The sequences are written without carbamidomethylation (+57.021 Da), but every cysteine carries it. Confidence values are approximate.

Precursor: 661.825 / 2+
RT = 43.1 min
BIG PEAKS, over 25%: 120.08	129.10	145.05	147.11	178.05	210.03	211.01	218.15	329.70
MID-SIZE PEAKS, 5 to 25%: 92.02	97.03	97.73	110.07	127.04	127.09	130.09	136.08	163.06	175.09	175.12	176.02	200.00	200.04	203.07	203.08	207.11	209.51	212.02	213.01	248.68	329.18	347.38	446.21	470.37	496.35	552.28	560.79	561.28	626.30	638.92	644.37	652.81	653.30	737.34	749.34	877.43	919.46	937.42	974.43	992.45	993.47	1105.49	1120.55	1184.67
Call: AMKDKSEWEAK - confident, 99%
PTMs: none
Elemental formula: C57H91N15O19S
Calculated mass: 1321.6336 Da
Backbone bonds with an ion: 7 of 10
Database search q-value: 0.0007
Taxon: Drosophila melanogaster
Order not shown by the fragments: S6-E9
Peak labels:
129.10 → y1-H2O+
218.15 → y2+
147.11 → y1+
130.09 → y1-NH3+
992.45 → y8+
749.34 → y6+
560.79 → y9++
175.09 → a2+
1105.49 → b9+
877.43 → y7+
626.30 → y10++
653.30 → precursor-NH3++
652.81 → precursor-H2O++
446.21 → b4+
329.18 → y3-H2O+
1120.55 → y9+
203.08 → b2+
552.28 → y9-NH3++

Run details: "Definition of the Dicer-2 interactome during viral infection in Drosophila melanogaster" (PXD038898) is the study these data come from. The sample analysed here came from Drosophila melanogaster. Recorded for this sample: material: whole adult flies; extract: anti-GFP immunoprecipitate. Proteolysis: trypsin. Instrument: Q Exactive.